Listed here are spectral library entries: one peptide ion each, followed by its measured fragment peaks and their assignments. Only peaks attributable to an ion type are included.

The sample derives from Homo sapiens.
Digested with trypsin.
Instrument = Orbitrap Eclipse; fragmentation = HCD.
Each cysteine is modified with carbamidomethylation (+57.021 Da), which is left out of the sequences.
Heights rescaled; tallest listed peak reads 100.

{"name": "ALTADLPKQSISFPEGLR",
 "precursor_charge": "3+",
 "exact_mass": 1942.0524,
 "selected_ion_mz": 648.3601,
 "productMz": [571.323, 805.423, 879.974, 157.133, 679.877, 120.080, 286.165, 718.392, 185.128, 1005.539, 175.119, 277.155, 1133.597, 736.409],
 "intensity": [100, 78, 47, 46, 38, 32, 31, 30, 29, 27, 25, 25, 22, 18],
 "ion": ["y5", "y7", "y16++", "a2", "y12++", "immonium F", "y5++", "y6", "b2", "y9", "y1", "y5-H2O++", "y10", "y13++"]}
How sure: very high

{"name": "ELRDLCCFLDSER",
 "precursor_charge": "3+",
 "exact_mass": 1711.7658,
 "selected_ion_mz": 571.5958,
 "productMz": [619.306, 506.222, 766.375, 391.196, 120.080, 133.043, 609.336, 926.408, 1094.475, 787.380, 627.344, 947.418],
 "intensity": [100, 96, 48, 48, 46, 43, 31, 30, 26, 19, 19, 17],
 "ion": ["y5", "y4", "y6", "y3", "immonium F", "immonium C(cam)", "b5-H2O", "y7", "b8", "b6", "b5", "b7"]}
How sure: very high

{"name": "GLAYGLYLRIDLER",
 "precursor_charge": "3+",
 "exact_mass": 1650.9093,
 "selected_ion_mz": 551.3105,
 "productMz": [741.409, 705.891, 624.359, 143.118, 171.113, 417.246, 242.150, 136.076, 175.119, 207.113, 539.306, 595.849, 545.308, 1060.574, 897.513, 784.430, 292.129, 645.356, 1230.675, 697.379, 457.775, 235.108, 334.176, 532.272, 615.849],
 "intensity": [100, 61, 58, 41, 25, 13, 10, 9, 9, 7, 7, 6, 4, 4, 3, 3, 2, 2, 2, 2, 2, 2, 2, 1, 1],
 "ion": ["y12++", "y11++", "y10++", "a2", "b2", "y3", "b3", "immonium Y", "y1", "internal-AY-CO", "y8++", "y9++", "precursor-H2O+++", "y8-NH3", "y7-NH3", "y6-NH3", "internal-AYG", "y5", "y10-NH3", "y11-NH3++", "y7++", "internal-AY", "internal-YGL", "y4", "y10-NH3++"]}
How sure: very high

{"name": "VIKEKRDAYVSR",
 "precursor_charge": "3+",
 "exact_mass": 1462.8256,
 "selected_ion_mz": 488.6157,
 "productMz": [626.343, 185.164, 562.296, 682.886, 497.774, 417.898, 455.593, 617.829, 595.320, 213.159, 175.118, 710.350, 552.318, 553.289, 433.728, 470.300, 129.112, 158.093],
 "intensity": [100, 25, 22, 19, 17, 12, 12, 8, 5, 5, 3, 3, 2, 2, 2, 2, 2, 2],
 "ion": ["y10++", "a2", "y9++", "y11++", "y8++", "y10+++", "y11+++", "y10-NH3++", "y5", "b2", "y1", "y6", "b9++", "y9-H2O++", "y7++", "b4", "immonium R", "y1-NH3"]}
How sure: very high